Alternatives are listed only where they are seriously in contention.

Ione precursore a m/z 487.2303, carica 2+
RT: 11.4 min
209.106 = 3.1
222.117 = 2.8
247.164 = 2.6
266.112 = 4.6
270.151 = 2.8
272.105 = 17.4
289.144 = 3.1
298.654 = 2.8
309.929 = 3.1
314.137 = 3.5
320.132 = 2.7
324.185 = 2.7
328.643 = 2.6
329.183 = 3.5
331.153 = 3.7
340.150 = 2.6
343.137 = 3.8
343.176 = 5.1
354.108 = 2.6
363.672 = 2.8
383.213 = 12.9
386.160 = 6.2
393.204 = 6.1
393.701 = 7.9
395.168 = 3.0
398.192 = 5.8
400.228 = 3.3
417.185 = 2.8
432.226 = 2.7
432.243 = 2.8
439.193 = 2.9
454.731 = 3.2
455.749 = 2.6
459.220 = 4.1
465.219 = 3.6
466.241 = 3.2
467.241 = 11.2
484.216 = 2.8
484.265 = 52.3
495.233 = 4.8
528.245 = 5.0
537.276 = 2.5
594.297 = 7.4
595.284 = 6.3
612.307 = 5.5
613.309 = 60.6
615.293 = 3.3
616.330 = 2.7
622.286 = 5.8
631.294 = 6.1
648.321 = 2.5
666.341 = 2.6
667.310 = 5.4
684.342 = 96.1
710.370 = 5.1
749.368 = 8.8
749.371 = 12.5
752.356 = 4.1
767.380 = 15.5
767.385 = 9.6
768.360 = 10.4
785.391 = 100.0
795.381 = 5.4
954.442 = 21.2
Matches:
1. GMTAETHAR | confident, 99%
Modifications: none
Calculated monoisotopic mass: 972.4447 Da
Precursor error: +1.4 ppm
Matched intensity: 64%
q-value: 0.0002
Precursor neutral mass: 972.446 Da
Order not shown by the fragments: G1-M2, H7-R9
Interpreted peaks:
- 785.391: y7
- 684.342: y6
- 613.309: y5
- 484.265: y4
- 272.105: b3-H2O
- 767.380: y7-H2O
- 383.213: y3
- 467.241: y4-NH3
- 768.360: y7-NH3
- 595.284: y5-H2O
- 393.204: y7^2+
- 667.310: y6-NH3
- 343.137: b4-H2O
- 439.193: int. AETH
- 666.341: y6-H2O

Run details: Sample species: Caulobacter vibrioides NA1000. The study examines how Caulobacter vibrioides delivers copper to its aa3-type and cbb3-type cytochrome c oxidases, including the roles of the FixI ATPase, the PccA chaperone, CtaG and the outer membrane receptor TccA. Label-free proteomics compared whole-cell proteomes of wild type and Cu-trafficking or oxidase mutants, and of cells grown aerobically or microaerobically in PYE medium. Conditions of this sample: strain: NA1000; material: whole cells. Digestion enzyme: trypsin. The instrument was timsTOF Pro.